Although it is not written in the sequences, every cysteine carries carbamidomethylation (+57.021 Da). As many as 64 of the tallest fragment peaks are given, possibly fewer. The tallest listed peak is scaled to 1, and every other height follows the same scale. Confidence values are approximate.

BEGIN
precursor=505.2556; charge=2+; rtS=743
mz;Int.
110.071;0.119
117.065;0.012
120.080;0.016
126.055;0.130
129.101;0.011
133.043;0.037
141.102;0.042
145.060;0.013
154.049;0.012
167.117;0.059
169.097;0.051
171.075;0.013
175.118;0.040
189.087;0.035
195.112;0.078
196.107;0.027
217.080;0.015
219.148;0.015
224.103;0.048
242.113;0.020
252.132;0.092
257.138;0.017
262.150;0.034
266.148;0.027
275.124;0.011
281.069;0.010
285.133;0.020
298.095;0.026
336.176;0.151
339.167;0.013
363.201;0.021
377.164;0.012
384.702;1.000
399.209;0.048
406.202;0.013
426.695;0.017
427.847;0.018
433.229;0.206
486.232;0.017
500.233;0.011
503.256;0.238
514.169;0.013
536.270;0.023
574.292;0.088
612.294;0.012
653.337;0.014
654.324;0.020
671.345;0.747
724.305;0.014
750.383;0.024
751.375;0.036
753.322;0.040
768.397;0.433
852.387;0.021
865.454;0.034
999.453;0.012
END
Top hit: GSPPPAPSGSR (firm, 99%)
PTMs: none | Chemical formula: C42H68N14O15 | Mass error: -2.2 ppm | Matched intensity: 83% | Bond coverage: 8 of 10 | Order not fixed by the main ion series: G1-S2, S8-G9
Annotation:
175.118 → y1
262.150 → y2
406.202 → y4
503.256 → y5
252.132 → y5++
574.292 → y6
671.345 → y7
336.176 → y7++
768.397 → y8
384.702 → y8++
865.454 → y9
433.229 → y9++
145.060 → b2
242.113 → b3
339.167 → b4
486.232 → y5-NH3
653.337 → y7-H2O
654.324 → y7-NH3
750.383 → y8-H2O
751.375 → y8-NH3
224.103 → b3-H2O
117.065 → a2
141.102 → internal-PA-CO
167.117 → internal-PP-CO
169.097 → internal-PA
195.112 → internal-PP
266.148 → internal-PPA
363.201 → internal-PPPA

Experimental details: Recorded for this sample: run type: standard. Method used for fragmentation: HCD. Material: synthetic peptides.